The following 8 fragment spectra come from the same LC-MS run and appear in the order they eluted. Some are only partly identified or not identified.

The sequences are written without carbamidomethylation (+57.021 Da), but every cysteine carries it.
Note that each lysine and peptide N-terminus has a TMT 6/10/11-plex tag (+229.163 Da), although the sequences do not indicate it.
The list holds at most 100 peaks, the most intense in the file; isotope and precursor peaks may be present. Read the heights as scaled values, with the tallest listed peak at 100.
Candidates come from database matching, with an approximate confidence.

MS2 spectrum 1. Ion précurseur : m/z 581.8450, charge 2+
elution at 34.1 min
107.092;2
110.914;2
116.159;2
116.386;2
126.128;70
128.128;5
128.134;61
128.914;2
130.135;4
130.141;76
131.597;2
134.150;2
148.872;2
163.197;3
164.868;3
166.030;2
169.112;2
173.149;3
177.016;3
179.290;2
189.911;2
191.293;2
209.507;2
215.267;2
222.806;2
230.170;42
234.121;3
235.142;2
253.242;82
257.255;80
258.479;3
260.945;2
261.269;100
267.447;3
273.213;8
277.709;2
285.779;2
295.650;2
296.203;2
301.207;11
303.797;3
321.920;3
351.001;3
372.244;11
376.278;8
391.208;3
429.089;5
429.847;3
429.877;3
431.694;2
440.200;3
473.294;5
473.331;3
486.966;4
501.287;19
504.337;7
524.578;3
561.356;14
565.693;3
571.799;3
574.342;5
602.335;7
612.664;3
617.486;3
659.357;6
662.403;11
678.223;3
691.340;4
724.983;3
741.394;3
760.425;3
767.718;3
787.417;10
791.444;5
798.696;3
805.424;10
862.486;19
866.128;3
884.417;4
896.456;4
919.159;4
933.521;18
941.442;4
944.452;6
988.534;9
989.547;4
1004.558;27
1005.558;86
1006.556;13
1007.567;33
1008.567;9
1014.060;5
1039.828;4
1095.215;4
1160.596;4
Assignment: not identified
Observed mass: 1161.675 Da

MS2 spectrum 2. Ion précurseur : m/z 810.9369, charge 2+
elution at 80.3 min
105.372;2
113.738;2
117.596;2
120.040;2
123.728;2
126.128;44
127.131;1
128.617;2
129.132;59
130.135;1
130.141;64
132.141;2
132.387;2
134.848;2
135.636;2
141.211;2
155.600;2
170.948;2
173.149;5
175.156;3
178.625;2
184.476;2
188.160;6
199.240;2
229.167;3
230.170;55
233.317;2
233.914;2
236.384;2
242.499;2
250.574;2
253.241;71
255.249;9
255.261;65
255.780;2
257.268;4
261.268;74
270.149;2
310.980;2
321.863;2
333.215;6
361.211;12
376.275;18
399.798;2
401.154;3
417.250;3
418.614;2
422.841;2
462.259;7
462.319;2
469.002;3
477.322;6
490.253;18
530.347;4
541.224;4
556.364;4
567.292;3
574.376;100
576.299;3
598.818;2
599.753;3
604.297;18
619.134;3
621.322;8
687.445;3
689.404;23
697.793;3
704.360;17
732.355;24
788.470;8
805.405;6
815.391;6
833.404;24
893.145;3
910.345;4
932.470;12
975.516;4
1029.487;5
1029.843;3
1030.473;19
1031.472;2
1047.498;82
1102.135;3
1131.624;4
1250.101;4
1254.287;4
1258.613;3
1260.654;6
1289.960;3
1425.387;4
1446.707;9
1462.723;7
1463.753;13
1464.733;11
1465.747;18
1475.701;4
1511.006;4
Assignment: MENQTVDPTK
Conf.: 99%
Observed mass: 1619.859 Da
Stretches of unproven order: none
Peaks accounted for: 126.128 is tag reporter; 127.131 is tag reporter; 129.132 is tag reporter; 130.135 is tag reporter; 130.141 is tag reporter; 230.170 is tag ion; 333.215 is a(1); 361.211 is b(1); 376.275 is y(1); 462.259 is a(2); 477.322 is y(2); 490.253 is b(2); 556.364 is y(3)-H2O; 574.376 is y(3); 576.299 is a(3); 604.297 is b(3); 689.404 is y(4); 704.360 is a(4); 732.355 is b(4); 788.470 is y(5); 805.405 is a(5); 815.391 is b(5)-H2O; 833.404 is b(5); 932.470 is b(6); 1029.487 is b(7)-H2O; 1030.473 is b(7)-NH3; 1031.472 is b(7)-NH3 M+1; 1047.498 is b(7); 1131.624 is y(8); 1260.654 is y(9)

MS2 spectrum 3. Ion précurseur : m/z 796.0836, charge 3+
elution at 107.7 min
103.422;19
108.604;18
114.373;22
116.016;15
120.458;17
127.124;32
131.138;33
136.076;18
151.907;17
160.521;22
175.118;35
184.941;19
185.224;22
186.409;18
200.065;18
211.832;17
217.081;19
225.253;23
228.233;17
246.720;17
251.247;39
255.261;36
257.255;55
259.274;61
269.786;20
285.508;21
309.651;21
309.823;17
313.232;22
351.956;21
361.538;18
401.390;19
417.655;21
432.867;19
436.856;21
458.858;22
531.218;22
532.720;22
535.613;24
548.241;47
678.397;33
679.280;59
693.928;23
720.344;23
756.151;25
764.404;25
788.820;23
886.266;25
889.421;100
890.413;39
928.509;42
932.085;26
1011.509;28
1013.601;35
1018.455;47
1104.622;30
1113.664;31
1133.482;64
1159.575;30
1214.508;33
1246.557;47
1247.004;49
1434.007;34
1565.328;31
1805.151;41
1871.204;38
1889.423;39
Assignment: RQSQAQIVIDEPLMGSNDR
Conf.: 90%
Observed mass: 2385.229 Da
Stretches of unproven order: R1-Q6, I7-V8, P12-L13, G15-D18
Peaks accounted for: 127.124 is tag reporter; 131.138 is tag reporter; 175.118 is y(1); 531.218 is y(5)-NH3; 548.241 is y(5); 679.280 is y(6); 889.421 is y(8); 928.509 is b(6); 1018.455 is y(9); 1133.482 is y(10); 1246.557 is y(11)

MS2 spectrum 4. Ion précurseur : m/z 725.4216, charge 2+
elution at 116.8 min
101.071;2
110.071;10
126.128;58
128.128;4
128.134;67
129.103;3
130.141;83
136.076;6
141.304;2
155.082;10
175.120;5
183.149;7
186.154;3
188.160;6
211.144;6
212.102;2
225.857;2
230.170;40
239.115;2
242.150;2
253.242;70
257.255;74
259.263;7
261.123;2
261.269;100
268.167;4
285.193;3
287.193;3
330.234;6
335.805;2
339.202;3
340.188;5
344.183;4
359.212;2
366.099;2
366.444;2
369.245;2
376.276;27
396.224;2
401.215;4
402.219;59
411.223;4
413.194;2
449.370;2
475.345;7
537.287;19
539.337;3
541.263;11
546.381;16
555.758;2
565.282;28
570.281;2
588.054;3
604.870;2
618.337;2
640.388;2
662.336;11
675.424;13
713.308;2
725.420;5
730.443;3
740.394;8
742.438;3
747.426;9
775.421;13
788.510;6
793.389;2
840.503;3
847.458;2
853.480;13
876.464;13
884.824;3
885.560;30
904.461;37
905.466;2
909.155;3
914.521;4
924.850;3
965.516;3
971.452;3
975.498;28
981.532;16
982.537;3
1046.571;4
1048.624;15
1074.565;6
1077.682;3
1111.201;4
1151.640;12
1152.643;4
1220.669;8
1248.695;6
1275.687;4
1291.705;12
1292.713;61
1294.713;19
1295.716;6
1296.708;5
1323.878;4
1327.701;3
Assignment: none found
Observed mass: 1448.829 Da

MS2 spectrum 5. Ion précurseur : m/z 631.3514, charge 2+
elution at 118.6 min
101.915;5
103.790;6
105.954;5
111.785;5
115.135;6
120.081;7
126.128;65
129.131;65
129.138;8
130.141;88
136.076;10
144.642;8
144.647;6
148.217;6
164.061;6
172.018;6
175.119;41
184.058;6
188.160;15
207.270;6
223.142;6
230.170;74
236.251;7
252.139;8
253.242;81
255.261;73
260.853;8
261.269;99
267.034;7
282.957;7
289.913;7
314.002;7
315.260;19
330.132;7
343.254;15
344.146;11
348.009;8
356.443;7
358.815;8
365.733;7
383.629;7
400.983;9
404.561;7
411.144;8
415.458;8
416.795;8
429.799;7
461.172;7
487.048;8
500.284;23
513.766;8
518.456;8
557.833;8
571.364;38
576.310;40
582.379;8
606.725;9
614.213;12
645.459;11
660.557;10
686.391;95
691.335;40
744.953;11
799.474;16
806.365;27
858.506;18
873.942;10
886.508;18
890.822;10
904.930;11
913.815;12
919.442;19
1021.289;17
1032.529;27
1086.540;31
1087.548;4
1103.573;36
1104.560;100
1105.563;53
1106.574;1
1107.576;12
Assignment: LLDDLSSNR
Conf.: 99%
Observed mass: 1260.688 Da
Stretches of unproven order: S7-N8
Peaks accounted for: 126.128 is tag reporter; 129.131 is tag reporter; 129.138 is tag reporter; 130.141 is tag reporter; 175.119 is y(1); 230.170 is tag ion; 315.260 is a(1); 343.254 is b(1); 344.146 is int. LDD; 571.364 is b(3); 576.310 is y(5); 686.391 is b(4); 691.335 is y(6); 799.474 is b(5); 806.365 is y(7); 858.506 is a(6); 886.508 is b(6); 919.442 is y(8)

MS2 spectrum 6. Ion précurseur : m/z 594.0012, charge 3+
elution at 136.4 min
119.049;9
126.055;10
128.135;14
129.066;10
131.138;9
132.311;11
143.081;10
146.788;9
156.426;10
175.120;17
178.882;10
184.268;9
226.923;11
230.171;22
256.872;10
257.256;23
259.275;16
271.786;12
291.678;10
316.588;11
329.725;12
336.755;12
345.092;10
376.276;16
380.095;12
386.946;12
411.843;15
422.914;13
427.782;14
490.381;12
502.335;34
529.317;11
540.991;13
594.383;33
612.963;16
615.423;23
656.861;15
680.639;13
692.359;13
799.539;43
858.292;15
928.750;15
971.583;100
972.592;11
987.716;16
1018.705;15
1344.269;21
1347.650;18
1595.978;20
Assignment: unknown
Observed mass: 1778.982 Da

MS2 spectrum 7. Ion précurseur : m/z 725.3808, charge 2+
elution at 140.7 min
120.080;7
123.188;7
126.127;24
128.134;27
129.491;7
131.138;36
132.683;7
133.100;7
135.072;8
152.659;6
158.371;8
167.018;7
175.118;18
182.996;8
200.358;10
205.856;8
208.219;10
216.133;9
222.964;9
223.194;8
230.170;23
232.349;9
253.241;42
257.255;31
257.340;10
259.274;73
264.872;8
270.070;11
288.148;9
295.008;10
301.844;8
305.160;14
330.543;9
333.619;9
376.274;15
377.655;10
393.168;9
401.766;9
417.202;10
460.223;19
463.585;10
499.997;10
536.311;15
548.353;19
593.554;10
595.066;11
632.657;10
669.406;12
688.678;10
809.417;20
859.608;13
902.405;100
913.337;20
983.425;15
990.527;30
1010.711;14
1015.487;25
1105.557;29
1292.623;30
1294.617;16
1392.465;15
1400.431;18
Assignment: DDGGVNDLIFR
Conf.: 75%
Not ruled out: another sequence or form [25%]
Observed mass: 1448.747 Da
Peaks accounted for: 120.080 is immonium F; 126.127 is tag reporter; 128.134 is tag reporter; 131.138 is tag reporter; 175.118 is y(1); 230.170 is tag ion; 305.160 is y(2)-NH3; 460.223 is b(2); 548.353 is y(4); 902.405 is b(7); 990.527 is y(9); 1015.487 is b(8); 1105.557 is y(10)

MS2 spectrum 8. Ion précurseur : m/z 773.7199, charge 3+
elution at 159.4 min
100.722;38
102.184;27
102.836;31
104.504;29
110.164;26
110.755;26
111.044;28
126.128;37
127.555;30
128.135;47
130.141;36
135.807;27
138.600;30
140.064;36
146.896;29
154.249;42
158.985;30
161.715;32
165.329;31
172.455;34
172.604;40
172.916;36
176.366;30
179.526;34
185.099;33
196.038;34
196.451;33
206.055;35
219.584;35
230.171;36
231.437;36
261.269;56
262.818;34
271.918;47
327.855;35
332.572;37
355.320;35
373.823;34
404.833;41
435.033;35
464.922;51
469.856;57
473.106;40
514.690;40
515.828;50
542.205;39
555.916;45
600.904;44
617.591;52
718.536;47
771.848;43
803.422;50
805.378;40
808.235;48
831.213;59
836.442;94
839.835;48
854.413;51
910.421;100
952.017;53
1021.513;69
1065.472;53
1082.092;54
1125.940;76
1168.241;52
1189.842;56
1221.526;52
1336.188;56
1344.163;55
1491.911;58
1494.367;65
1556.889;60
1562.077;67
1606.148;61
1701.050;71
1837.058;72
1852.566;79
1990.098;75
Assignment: AYGVSEANIFQTDNLYER
Conf.: 45%
Not ruled out: another sequence or form [55%]
Observed mass: 2318.138 Da
Peaks accounted for: 126.128 is tag reporter; 128.135 is tag reporter; 130.141 is tag reporter; 230.171 is tag ion; 836.442 is b(6); 910.421 is y(7); 1021.513 is b(8)

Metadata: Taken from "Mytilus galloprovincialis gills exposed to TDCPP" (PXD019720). The sample material stems from Mytilus galloprovincialis. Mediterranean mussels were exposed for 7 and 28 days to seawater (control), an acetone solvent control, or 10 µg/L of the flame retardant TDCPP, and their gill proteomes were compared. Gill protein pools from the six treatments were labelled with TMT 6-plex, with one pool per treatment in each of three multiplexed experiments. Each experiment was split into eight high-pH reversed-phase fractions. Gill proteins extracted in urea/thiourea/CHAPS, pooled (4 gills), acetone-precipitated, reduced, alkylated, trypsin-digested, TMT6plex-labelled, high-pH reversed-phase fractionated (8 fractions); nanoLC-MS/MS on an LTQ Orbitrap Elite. The sample: run type: fraction series; material: gills; mixed conditions: control, solvent control (acetone) and TDCPP 10 µg/L at 7 and 28 days; extract: high pH reversed-phase peptide fraction; fraction: fraction 3. Proteolysis: trypsin. MS/MS acquired on LTQ Orbitrap Elite.